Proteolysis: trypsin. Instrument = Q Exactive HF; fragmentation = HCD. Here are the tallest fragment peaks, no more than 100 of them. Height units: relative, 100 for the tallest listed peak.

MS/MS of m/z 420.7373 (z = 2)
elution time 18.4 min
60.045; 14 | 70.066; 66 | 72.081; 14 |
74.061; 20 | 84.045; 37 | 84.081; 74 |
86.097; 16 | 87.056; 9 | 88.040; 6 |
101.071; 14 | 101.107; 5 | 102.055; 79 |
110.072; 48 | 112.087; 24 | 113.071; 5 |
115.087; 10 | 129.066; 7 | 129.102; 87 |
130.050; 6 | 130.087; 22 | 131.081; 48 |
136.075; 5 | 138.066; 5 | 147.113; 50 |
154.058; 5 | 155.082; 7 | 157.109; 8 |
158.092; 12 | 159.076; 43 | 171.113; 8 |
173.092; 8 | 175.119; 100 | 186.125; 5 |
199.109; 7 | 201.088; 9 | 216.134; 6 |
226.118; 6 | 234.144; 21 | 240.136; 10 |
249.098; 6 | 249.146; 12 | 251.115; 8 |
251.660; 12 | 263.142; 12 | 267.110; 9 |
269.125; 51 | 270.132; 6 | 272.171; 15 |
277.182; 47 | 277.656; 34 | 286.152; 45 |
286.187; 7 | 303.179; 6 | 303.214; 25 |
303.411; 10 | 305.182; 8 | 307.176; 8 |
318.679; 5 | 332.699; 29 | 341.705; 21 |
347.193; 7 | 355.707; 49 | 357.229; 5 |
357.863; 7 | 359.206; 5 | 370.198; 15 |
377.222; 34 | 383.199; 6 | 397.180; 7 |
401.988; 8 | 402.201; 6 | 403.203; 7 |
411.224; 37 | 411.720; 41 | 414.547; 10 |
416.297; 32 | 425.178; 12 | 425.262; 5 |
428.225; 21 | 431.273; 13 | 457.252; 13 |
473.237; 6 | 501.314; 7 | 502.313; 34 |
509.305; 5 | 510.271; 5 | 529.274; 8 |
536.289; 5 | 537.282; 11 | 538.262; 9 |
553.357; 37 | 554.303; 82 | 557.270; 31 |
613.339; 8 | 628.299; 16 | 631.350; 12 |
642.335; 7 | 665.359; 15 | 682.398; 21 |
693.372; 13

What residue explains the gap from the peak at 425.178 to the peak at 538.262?
For a gap of 113.084, the match is leucine or isoleucine (L/I), with residue mass 113.084.

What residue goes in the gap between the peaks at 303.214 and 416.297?
Gap: 113.083 | Match: leucine or isoleucine (L/I) | Residue mass: 113.084

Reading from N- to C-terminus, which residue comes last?
R, arginine.

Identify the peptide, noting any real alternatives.
SAEHLKR
Reliability: near certain, 99%

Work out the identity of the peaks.
60.045 a(1), 84.045 imm. E-18, 84.081 imm. K-17, 86.097 imm. L/I, 101.107 imm. K, 102.055 imm. E, 110.072 imm. H, 112.087 imm. R-17, 131.081 a(2), 157.109 y(1)-18, 158.092 y(1)-17, 159.076 b(2), 175.119 y(1), 277.182 y(4)^2, 286.187 y(2)-17, 303.214 y(2), 332.699 y(5)-18^2, 341.705 y(5)^2, 377.222 y(6)^2, 397.180 a(4), 416.297 y(3), 425.178 b(4), 510.271 a(5), 538.262 b(5), 553.357 y(4), 682.398 y(5)

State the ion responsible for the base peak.
At m/z 175.119 the ion is y(1), which denotes the last residue (R), charge 1+.

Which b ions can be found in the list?
b2, b4 and b5.

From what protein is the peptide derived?
Unconventional myosin-Vb (MYO5B, Q9ULV0), residues 912 to 918.

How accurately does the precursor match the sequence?
-1.5 ppm, based on a calculated m/z of 420.7380.